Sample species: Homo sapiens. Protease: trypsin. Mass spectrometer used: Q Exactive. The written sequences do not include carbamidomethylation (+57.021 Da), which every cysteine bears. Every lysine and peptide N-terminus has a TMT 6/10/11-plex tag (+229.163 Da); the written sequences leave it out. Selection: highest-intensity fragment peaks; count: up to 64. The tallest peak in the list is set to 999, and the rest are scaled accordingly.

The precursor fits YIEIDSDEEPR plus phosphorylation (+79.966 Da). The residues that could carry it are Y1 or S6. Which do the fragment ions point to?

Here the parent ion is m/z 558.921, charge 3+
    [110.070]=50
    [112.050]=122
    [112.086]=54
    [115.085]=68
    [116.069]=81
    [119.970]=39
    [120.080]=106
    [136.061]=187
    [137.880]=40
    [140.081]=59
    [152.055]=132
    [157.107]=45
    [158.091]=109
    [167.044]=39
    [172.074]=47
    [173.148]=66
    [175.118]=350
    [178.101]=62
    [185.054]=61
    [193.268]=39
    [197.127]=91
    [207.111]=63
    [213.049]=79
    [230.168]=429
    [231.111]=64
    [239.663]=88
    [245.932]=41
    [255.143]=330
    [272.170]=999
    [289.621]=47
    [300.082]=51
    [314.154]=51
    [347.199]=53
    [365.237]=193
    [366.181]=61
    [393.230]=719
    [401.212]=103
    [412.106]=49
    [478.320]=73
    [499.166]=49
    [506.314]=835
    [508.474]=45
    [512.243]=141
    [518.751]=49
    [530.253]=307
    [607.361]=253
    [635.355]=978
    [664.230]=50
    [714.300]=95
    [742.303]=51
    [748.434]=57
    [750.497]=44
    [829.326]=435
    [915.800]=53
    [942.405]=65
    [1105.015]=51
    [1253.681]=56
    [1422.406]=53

Modified at S6: YIEIDS(ph)DEEPR. S6 fits b1 at 393.230, b2 at 506.314 and b3 at 635.355; the alternative, Y1, fails to.

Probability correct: 99%
Interpreted peaks: 112.09 is imm(R-NH3) | 157.11 is y1-H2O | 158.09 is y1-NH3 | 175.12 is y1 | 230.17 is whole tag | 255.14 is y2-NH3 | 272.17 is y2 | 365.24 is a1 | 393.23 is b1 | 401.21 is y3 | 478.32 is a2 | 506.31 is b2 | 512.24 is y4-H2O | 530.25 is y4 | 607.36 is a3 | 635.36 is b3 | 714.30 is y6-H3PO4 | 748.43 is b4 | 829.33 is y7-H3PO4 | 942.41 is y8-H3PO4